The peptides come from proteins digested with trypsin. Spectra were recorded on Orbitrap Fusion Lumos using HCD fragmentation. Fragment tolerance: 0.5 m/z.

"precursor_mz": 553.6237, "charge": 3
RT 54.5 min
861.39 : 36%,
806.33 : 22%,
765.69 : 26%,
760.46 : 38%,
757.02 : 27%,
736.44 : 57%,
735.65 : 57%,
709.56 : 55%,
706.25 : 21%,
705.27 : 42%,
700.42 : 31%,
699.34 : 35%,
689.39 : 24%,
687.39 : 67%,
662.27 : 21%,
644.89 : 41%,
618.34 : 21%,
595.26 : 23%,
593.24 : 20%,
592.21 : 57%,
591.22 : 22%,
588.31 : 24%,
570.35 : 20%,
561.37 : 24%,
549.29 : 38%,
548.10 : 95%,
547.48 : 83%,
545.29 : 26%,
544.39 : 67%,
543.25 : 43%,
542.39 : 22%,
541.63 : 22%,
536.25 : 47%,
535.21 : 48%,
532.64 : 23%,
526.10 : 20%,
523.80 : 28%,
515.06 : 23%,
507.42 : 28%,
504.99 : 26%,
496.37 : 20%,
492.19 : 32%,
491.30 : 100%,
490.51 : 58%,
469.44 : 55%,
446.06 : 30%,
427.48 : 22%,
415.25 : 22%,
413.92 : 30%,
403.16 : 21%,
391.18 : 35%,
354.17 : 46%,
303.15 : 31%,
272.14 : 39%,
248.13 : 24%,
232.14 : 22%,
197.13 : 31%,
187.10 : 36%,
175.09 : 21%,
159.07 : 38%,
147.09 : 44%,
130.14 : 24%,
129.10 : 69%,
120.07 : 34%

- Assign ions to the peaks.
  129.10: y1-H2O | 147.09: y1 | 248.13: y2 | 523.80: y9²⁺ | 535.21: b9²⁺ | 588.31: y10²⁺ | 591.22: y5 | 595.26: b5-H2O | 644.89: y11²⁺ | 662.27: y6 | 709.56: y12²⁺ | 757.02: b13²⁺ or y13-H2O²⁺

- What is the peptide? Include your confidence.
  QLELEKQQAVDETK
Estimated confidence: 0.99

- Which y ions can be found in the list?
  y1, y2, y5, y6, y9, y10, y11 and y12.

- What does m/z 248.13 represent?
  The peak at m/z 248.13 belongs to y2, i.e. the last 2 residues (TK), charge 1+.

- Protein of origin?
  Protein kinase C binding protein 1 (Zmynd8, Q80Y82), residues 1046 to 1059.

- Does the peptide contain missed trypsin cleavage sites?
  The number of missed sites is 1: after K6.